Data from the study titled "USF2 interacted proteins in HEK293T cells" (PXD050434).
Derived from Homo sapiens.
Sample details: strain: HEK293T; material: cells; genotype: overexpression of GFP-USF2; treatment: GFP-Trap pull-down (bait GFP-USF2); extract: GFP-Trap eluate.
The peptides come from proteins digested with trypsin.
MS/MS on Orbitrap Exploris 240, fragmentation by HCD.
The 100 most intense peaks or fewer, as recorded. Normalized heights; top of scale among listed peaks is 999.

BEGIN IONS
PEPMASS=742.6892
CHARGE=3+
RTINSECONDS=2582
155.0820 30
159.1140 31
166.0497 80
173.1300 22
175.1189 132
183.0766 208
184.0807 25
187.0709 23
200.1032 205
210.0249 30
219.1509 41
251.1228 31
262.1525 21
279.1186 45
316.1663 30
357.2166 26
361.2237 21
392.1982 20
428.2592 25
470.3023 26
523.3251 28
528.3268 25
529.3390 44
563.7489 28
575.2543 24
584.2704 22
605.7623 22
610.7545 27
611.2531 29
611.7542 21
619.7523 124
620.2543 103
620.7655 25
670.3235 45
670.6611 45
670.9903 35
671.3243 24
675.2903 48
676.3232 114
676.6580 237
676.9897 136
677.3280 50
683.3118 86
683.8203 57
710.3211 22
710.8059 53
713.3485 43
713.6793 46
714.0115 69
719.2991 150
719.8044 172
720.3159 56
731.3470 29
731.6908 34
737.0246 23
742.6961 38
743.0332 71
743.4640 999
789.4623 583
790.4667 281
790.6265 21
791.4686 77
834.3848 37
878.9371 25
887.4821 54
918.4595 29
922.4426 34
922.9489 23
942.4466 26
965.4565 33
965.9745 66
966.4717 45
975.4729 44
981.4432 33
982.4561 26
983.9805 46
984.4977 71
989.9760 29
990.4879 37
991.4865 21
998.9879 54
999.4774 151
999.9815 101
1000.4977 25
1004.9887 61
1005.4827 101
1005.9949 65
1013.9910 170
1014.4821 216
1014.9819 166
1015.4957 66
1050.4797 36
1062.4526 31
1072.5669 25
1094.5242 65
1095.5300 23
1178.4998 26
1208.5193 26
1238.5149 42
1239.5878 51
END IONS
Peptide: AQPSSASYQPVPADPFAIVSR with a calcium ion in place of two protons (+37.947 Da); the site is not settled
ID confidence: tentative, 40%
Competing matches: other [tentative, 60%]
Observed mass: 2225.046 Da
Peak identities: y1 175.12; y2 262.15; y3 361.22; y7 789.46; y8 942.45; y18(2+) 965.46; y19(2+) 1013.99; y19(3+) 676.32; b2 200.10; y15-NH3(2+) 834.38; y19-H2O(2+) 1004.99; y19-NH3(2+) 1005.48; b2-NH3 183.08; p-NH3(3+) 737.02; p(3+) 742.70; int PFA 316.17; b2-NH3 M+1 184.08; y19(3+) M+1 676.66; y19(3+) M+2 676.99; y19(3+) M+3 677.33; p(3+) M+1 743.03; y7 M+1 790.47; y7 M+2 791.47